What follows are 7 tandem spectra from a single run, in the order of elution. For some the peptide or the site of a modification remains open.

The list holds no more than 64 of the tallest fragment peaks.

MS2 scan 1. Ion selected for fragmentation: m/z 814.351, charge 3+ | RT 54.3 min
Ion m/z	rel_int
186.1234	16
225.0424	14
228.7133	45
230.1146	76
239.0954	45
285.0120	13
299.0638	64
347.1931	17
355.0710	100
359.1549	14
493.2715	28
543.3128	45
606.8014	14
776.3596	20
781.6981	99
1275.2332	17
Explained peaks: 347.19 is y3; 543.31 is y5; 493.27 is y9 2+; 230.11 is b2; 359.15 is b3; 781.70 is precursor-H3PO4 3+; 186.12 is GK internal
Possible peptides:
1. TQEQNKDS[Phospho]DSQN[Deamidated]GKQEPVAEK (low, 50%)
2. TQEQNKDSDS[Phospho]QNGKQEPVAEK as its M+1 isotope (very low, 15%)
3. TQEQNKDS[Phospho]DSQNGKQEPVAEK as its M+1 isotope (very low, 15%)
4. TQEQN[Deamidated]KDS[Phospho]DSQNGKQEPVAEK (very low, 5%)

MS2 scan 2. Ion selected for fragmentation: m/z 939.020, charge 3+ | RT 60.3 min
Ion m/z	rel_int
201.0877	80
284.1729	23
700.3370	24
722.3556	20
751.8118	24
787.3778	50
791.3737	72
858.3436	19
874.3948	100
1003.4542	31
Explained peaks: 284.17 is y2; 700.34 is y6; 787.38 is y7; 874.39 is y8; 1003.45 is y9; 201.09 is b2; 722.36 is b7; 791.37 is b8-H3PO4
Possible peptides:
1. AELN[Deamidated]GHVS[Phospho]PS[Phospho]NSDDNNESSSNSQHK (high, 90%)

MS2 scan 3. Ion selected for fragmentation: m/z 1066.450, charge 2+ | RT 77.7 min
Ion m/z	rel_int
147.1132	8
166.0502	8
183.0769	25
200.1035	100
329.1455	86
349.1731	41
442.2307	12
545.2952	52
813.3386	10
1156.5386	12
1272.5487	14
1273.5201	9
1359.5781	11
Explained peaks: 147.11 is y1; 349.17 is y3; 545.30 is y5; 813.34 is y7; 200.10 is b2; 329.15 is b3; 442.23 is b4; 183.08 is b2-NH3
Possible peptides:
1. AQELSDESGSNSITS[Phospho]PVSDK as its M+1 isotope (low, 50%)
2. AQELSDESGSN[Deamidated]SIT[Phospho]SPVSDK (very low, 25%)
3. AQELSDESGSNSIT[Phospho]SPVSDK as its M+1 isotope (very low, 10%)

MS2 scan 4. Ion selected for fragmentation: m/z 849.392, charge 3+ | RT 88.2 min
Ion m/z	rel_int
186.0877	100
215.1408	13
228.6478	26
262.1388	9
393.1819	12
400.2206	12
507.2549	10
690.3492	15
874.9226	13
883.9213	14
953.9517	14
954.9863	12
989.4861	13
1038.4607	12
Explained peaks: 262.14 is y2; 393.18 is y3; 690.35 is y6; 883.92 is y18 2+; 1038.46 is y21 2+; 186.09 is b2; 400.22 is b4; 874.92 is y18-H2O 2+; 953.95 is y20-H3PO4 2+; 215.14 is IT internal
Possible peptides:
1. GQITAAGT[Phospho]PTGTLN[Deamidated]GHGPGSPSIMDK (high, 90%)

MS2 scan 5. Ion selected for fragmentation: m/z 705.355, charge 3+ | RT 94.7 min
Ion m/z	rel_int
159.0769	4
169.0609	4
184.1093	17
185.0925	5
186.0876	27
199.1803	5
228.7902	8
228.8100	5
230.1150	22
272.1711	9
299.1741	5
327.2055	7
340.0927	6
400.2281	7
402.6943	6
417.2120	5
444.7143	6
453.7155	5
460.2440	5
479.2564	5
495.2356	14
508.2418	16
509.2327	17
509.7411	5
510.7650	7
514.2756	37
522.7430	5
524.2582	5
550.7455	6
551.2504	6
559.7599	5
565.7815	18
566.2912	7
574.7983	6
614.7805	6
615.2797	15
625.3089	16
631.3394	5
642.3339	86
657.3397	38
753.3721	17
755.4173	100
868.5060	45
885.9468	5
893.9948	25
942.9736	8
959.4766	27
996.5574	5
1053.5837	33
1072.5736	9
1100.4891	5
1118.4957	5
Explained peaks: 272.17 is y2; 400.23 is y3; 514.28 is y4; 642.33 is y5; 755.42 is y6; 868.51 is y7; 996.56 is y8; 1053.58 is y9; 942.97 is y16 2+; 230.12 is b3; 1118.50 is b11; 559.76 is b11 2+; 625.31 is y5-NH3; 885.95 is y15-NH3 2+; 893.99 is y16-H3PO4 2+; 753.37 is b8-H3PO4; 1100.49 is b11-H2O; 510.77 is b11-H3PO4 2+; 550.75 is b11-H2O 2+; 551.25 is b11-NH3 2+; 574.80 is b12-H3PO4 2+; 614.78 is b12-H2O 2+; 615.28 is b12-NH3 2+; 631.34 is b13-H3PO4 2+; 159.08 is GT internal; 185.09 is PS internal; 186.09 is GQ internal; 299.17 is LGQ internal
Possible peptides:
1. AGTPSRNS[Phospho]PLGQIIQNQRP (high, 85%)
2. AGTPS[Phospho]RNSPLGQIIQNQRP (very low, 10%)

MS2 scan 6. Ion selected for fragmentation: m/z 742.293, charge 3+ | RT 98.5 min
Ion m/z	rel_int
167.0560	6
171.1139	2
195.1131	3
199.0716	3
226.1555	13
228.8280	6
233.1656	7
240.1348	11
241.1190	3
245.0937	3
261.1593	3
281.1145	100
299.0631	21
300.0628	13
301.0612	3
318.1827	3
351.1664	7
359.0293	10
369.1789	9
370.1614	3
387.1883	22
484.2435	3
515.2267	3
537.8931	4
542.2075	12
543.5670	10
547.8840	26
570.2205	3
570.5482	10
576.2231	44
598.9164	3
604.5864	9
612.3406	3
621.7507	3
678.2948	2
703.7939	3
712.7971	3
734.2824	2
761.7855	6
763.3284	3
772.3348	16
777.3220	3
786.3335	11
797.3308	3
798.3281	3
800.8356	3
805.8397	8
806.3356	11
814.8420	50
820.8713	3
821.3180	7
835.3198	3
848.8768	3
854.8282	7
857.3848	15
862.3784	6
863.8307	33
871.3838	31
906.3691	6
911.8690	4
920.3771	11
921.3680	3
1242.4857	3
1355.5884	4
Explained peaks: no ion series assigned
Possible peptides: no confident match

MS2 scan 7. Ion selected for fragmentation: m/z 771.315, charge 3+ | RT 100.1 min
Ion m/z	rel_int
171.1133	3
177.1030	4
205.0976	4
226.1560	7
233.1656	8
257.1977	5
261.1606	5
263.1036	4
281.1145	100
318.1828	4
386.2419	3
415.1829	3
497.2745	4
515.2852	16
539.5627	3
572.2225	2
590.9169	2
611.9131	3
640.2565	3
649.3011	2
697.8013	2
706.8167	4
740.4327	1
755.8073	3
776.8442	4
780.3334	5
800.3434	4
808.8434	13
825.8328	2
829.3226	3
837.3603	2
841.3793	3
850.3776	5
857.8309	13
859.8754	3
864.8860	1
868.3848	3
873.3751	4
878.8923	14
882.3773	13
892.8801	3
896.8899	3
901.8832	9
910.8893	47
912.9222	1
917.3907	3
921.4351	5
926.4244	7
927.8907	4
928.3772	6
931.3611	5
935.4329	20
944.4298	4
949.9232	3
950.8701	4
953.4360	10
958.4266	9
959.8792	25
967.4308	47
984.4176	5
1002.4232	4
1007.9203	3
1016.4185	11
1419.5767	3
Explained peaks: no ion series assigned
Possible peptides: no confident match

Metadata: Sample organism: Caenorhabditis elegans. Experimental condition: material: whole animals, neuronal proteins labelled by TurboID; genotype: pan-neuronal pkc-1(A160E) gain of function; pan-neuronal TurboID; time: young adult; extract: streptavidin-enriched proteins, phosphopeptides. Proteolysis: trypsin. Peptides were fragmented with HCD and the spectra were recorded on Q Exactive HF.